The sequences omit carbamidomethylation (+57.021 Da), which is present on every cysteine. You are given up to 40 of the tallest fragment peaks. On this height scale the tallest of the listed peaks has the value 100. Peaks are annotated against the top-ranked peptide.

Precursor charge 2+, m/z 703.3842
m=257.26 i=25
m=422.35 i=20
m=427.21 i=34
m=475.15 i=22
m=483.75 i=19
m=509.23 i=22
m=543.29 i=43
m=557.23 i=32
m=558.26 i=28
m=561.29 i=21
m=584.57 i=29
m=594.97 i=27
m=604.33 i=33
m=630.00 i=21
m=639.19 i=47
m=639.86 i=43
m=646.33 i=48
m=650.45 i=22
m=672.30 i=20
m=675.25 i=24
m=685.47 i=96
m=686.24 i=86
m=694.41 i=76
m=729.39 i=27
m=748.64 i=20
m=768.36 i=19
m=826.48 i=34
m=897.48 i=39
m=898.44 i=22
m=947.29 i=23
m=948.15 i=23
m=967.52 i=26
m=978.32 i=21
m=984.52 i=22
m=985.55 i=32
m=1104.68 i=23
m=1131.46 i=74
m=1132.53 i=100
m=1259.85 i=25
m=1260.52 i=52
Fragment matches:
  257.26 y2-H2O
  422.35 y3
  509.23 y4
  543.29 b5
  561.29 y10++
  694.41 prec-H2O++
  826.48 b7
  897.48 b8
  898.44 b8 isotope
  967.52 b9-NH3
  984.52 b9
  1131.46 b10
  1259.85 b11
Candidate: REGVTPWASFKK
Posterior probability: 0.99
Modifications: none; Monoisotopic mass: 1404.7514 Da; Precursor mass error: +1.8 ppm; Matched intensity: 32%; Bond coverage: 7 of 11; Residues whose order the peaks leave open: R1-E2, G3-T5, P6-W7

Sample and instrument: The sample under study is from Canis lupus familiaris. The sample: strain: MDCK; material: extracellular vesicles from conditioned medium; medium: MEM with 5% exosome-depleted FBS; extract: ultracentrifugation pellet, tryptic digest. Digestion: trypsin. The data come from LTQ Orbitrap Elite. Fragments were measured at unit resolution, so match them within 0.5 m/z.